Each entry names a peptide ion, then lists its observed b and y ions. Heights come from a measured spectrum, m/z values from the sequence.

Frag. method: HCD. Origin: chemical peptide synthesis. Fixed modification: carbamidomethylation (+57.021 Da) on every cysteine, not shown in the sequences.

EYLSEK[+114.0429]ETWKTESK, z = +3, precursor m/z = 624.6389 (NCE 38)
147.113	32	y1
234.145	100	y2
293.113	37	b2
363.187	16	y3
389.708	2	y6^2+
464.235	81	y4
592.330	59	y5
625.822	27	y9^2+
690.344	6	y10^2+
733.860	31	y11^2+
778.409	36	y6
790.402	7	y12^2+
879.457	56	y7
1008.500	48	y8
1250.638	9	y9
1466.712	3	y11

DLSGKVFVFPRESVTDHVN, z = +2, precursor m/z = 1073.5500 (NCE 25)
369.188	20	y3
484.215	4	y4
501.267	7	b5
585.263	4	y5
600.335	18	b6
747.404	12	b7
846.472	15	b8
887.468	4	y15^2+
889.460	7	b16^2+
915.979	5	y16^2+
957.989	52	b17^2+
959.495	14	y17^2+
993.540	33	b9
1007.523	100	b18^2+
1016.037	21	y18^2+
1056.507	7	y9
1153.560	18	y10
1300.628	18	y11
1399.696	9	y12
1546.765	12	y13
1645.833	7	y14
1777.912	8	b16

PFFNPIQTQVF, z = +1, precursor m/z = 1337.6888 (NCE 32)
166.086	2	y1
245.128	42	b2
265.155	1	y2
392.197	33	b3
393.213	1	y3
506.240	100	b4
603.293	58	b5
622.320	3	y5
716.377	24	b6
832.456	9	y7
844.435	20	b7
945.483	10	b8
1073.542	7	b9
1172.610	3	b10

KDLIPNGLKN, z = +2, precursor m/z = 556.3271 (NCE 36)
133.061	15	y1
244.129	39	b2
261.156	34	y2
357.213	36	b3
431.261	10	y4
470.297	29	b4
545.304	7	y5
642.357	100	y6
738.414	15	b7
755.441	10	y7
851.499	14	b8
868.525	8	y8
983.552	10	y9

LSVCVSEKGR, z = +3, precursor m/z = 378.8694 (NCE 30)
175.119	7	y1
201.123	9	b2
232.140	9	y2
288.659	5	y5^2+
338.193	7	y6^2+
360.235	17	y3
418.208	75	y7^2+
467.742	19	y8^2+
489.278	11	y4
511.258	28	y9^2+
559.291	4	b5
576.310	100	y5
675.378	62	y6
835.409	84	y7

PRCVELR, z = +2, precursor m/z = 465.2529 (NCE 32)
175.119	78	y1
254.161	21	b2
288.203	58	y2
321.655	20	b5^2+
414.192	5	b3
416.727	13	y6^2+
417.246	9	y3
513.260	12	b4
516.314	14	y4
642.303	100	b5
676.345	63	y5
755.387	37	b6

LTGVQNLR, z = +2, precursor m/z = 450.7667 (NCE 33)
175.119	18	y1
215.139	11	b2
288.203	4	y2
315.190	2	y5^2+
394.225	3	y7^2+
402.246	9	y3
530.305	34	y4
629.373	10	y5
686.394	100	y6
787.442	48	y7

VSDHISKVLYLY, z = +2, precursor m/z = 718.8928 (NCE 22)
182.081	4	y1
295.165	19	y2
439.194	6	b4
458.229	6	y3
490.282	4	b9^2+
552.278	13	b5
568.329	7	y9^2+
571.313	2	y4
571.814	31	b10^2+
625.843	5	y10^2+
628.356	100	b11^2+
639.310	4	b6
669.359	5	y11^2+
767.405	3	b7
798.476	2	y6
866.473	6	b8
885.508	10	y7
979.557	14	b9
998.592	4	y8
1142.620	15	b10
1255.704	2	b11

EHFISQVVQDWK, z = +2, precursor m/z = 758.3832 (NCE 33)
147.113	20	y1
267.109	100	b2
333.192	41	y2
414.177	81	b3
448.219	16	y3
527.261	9	b4
576.278	23	y4
614.293	5	b5
675.346	20	y5
685.330	1	b11^2+
693.862	7	y11^2+
742.352	6	b6
774.414	11	y6
841.420	9	b7
902.473	6	y7
940.489	5	b8
989.505	37	y8
1068.547	2	b9
1102.589	25	y9
1183.574	3	b10
1249.658	26	y10

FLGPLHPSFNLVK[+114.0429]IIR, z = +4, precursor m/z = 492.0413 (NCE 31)
175.119	13	y1
261.160	19	b2
288.203	17	y2
318.181	2	b3
322.216	12	y4^2+
333.192	1	b6^2+
371.750	14	y5^2+
401.287	35	y3
428.292	5	y6^2+
479.949	1	y11^3+
498.769	2	b9^2+
549.995	9	y13^3+
555.790	11	b10^2+
569.002	15	y14^3+
606.696	3	y15^3+
612.332	2	b11^2+
643.425	100	y4
650.890	13	y10^2+
665.377	2	b6
719.420	4	y11^2+
742.493	29	y5
824.488	2	y13^2+
852.999	4	y14^2+
855.577	6	y6
969.620	2	y7
996.530	1	b9
1110.573	5	b10
1223.657	1	b11
1300.774	1	y10

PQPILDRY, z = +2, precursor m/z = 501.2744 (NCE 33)
182.081	3	y1
226.119	32	b2
338.182	9	y2
388.719	5	y6^2+
453.209	3	y3
566.293	10	y4
679.377	6	y5
776.430	100	y6
904.489	4	y7

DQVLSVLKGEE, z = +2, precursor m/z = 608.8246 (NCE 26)
148.060	10	y1
244.093	100	b2
334.124	2	y3
343.161	63	b3
456.245	12	b4
462.219	17	y4
543.277	3	b5
575.304	20	y5
642.346	2	b6
674.372	14	y6
755.430	2	b7
761.404	58	y7
874.488	56	y8
940.546	1	b9
973.556	28	y9
1069.589	6	b10